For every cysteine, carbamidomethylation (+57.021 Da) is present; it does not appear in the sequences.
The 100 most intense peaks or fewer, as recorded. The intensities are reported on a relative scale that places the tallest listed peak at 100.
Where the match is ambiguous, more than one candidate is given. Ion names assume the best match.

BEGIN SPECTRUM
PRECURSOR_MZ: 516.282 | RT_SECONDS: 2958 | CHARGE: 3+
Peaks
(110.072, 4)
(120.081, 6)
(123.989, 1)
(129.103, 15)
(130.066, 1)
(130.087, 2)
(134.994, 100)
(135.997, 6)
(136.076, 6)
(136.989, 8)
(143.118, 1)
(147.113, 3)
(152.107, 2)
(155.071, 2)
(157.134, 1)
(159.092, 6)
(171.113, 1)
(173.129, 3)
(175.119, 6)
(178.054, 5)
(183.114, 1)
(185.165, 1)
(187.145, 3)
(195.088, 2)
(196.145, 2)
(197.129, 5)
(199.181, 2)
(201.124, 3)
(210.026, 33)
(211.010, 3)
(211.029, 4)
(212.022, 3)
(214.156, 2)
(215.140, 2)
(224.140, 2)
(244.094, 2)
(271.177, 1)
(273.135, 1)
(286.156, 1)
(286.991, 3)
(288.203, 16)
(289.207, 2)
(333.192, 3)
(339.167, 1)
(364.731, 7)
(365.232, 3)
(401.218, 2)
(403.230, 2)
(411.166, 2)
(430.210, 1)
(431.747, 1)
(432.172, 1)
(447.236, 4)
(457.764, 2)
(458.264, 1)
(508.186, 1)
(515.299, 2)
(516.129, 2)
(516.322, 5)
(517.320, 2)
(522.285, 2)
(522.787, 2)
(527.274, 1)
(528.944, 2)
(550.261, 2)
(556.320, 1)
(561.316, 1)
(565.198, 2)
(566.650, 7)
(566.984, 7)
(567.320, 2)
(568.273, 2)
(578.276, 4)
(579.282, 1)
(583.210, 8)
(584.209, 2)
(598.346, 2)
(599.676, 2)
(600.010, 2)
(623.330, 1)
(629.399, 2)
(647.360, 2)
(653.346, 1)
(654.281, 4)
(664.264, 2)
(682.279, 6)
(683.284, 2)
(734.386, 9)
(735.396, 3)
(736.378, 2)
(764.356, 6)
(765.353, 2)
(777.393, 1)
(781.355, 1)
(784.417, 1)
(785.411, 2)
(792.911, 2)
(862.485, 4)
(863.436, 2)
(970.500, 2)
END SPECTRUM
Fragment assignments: y1 (175.119) | y2 (288.203) | y3 (403.230) | y5 (647.360) | y6 (734.386) | y7 (862.485) | y7(2+) (431.747) | y11(2+) (653.346) | y2-17 (271.177) | b2-18 (224.140) | b3-17 (339.167) | b5-18 (568.273) | a2 (214.156) | y2 isotope (289.207)
Rank 1: QLNETVKSMLDLR
Estimated probability: 0.90
Elemental formula: C65H115N19O22S
Monoisotopic mass: 1545.8185 Da
Bonds covered: 7 of 12
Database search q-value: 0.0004

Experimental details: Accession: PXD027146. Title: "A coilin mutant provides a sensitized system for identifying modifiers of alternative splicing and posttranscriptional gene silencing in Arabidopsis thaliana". The biological source of the sample is Arabidopsis thaliana. Sample conditions: strain: Col-0; material: seedlings; time: 2 weeks old. Enzyme used for proteolysis: trypsin. The measurements used Q Exactive as the mass spectrometer and HCD for fragmentation.